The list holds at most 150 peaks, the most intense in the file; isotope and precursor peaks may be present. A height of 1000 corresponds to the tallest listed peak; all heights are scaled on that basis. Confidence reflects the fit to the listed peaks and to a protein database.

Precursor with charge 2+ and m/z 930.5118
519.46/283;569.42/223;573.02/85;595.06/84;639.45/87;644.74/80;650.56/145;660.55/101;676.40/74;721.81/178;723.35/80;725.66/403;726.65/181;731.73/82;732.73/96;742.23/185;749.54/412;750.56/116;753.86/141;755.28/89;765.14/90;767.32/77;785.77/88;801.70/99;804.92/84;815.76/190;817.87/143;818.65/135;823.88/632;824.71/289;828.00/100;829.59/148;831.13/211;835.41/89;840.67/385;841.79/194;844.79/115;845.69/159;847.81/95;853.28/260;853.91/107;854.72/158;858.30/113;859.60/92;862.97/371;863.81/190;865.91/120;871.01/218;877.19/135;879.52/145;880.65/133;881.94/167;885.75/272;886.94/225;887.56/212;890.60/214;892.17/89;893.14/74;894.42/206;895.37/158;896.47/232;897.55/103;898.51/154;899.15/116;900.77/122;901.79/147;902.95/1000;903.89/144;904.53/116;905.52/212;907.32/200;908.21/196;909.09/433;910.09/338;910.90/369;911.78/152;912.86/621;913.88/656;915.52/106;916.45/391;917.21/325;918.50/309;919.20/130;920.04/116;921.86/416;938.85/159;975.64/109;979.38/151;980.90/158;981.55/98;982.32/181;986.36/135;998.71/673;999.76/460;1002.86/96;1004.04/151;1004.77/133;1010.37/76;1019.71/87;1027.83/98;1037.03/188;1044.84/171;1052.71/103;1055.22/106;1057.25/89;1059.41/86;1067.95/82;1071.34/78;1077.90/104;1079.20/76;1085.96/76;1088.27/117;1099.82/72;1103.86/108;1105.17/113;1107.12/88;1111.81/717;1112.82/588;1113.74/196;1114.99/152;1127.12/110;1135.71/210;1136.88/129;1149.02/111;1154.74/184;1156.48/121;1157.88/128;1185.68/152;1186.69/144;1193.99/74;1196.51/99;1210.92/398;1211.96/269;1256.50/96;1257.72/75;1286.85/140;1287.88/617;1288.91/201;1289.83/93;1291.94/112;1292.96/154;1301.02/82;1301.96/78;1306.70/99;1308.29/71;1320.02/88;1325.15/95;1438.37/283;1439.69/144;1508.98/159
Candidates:
#1 TIHANLVIGTDGVHSAVR (99%)
PTMs: none
Molecular formula: C80H134N26O25
Monoisotopic mass: 1859.0013 Da
Share of listed intensity explained: 24%
Source protein: FAD-binding domain-containing protein (SELMODRAFT_445903, D8SM72)
Residues: 156-173
Protein's organism: Selaginella moellendorffii
Neutral mass: 1859.009 Da
Residues whose order the peaks leave open: T1-I2, A4-L6, G9-T10, G12-V13, H14-R18
Annotation: 519.46 = b5-H2O+, 650.56 = b6+, 725.66 = y7+, 726.65 = y7+ isotope, 749.54 = b7+, 750.56 = b7+ isotope, 823.88 = y16++, 840.67 = y8+, 841.79 = y8+ isotope, 844.79 = b8-H2O+, 845.69 = b8-NH3+, 921.86 = prec-H2O++, 998.71 = y10+, 999.76 = y10+ isotope, 1111.81 = y11+, 1112.82 = y11+ isotope, 1210.92 = y12+, 1211.96 = y12+ isotope, 1291.94 = b13+, 1508.98 = y15+

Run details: The biological source of the sample is Selaginella moellendorffii. Protein cleavage by trypsin. The mass spectrometer was Orbitrap Fusion Lumos. Fragment m/z values are accurate only to about 0.5.